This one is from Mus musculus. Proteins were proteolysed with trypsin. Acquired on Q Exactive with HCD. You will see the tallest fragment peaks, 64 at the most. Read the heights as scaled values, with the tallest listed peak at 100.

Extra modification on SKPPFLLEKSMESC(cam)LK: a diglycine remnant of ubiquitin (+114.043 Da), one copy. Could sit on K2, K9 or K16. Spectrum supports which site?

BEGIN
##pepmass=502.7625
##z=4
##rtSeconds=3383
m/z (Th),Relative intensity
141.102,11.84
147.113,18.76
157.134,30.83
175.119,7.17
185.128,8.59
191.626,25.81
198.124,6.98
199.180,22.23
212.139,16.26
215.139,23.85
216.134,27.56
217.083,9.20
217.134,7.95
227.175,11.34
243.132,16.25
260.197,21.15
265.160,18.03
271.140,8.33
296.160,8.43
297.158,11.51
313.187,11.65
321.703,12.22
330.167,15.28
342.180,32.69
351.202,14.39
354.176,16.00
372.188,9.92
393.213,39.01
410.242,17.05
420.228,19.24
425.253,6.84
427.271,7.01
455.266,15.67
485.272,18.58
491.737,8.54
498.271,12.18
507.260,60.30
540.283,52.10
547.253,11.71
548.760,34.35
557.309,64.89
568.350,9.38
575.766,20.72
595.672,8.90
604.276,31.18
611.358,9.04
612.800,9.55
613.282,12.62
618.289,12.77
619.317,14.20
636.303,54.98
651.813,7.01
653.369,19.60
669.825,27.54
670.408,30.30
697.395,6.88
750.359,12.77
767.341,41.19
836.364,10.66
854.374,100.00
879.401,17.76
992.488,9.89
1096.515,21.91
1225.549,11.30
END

b2 at 216.134, y8^2+ at 548.760 and b5 at 557.309 can be matched with the modification on K9, but not with it on K2. It is K9, and not K16, that fits y4 at 507.260, y5 at 636.303 and y7 at 854.374. The modified residue is K9: SKPPFLLEK(gg)SMESC(cam)LK.

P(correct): 99%
What each peak is:
147.113,y1
198.124,b2-H2O
199.180,int LL-CO
215.139,int LE-CO
216.134,b2
217.083,int ES
227.175,int LL
243.132,int LE
260.197,y2
296.160,b3-NH3
313.187,b3
342.180,int PPF
354.176,int EK(gg)-H2O
372.188,int EK(gg)
393.213,b4-NH3
410.242,b4
420.228,y3
455.266,int PPFL
485.272,int LEK(gg)
507.260,y4
540.283,b5-NH3
548.760,y8^2+
557.309,b5
568.350,int PPFLL
604.276,y9-H2O^2+
613.282,y9^2+
618.289,y5-H2O
636.303,y5
653.369,b6-NH3
669.825,y10^2+
697.395,int PPFLLE
767.341,y6
836.364,y7-H2O
854.374,y7
1096.515,y8
1225.549,y9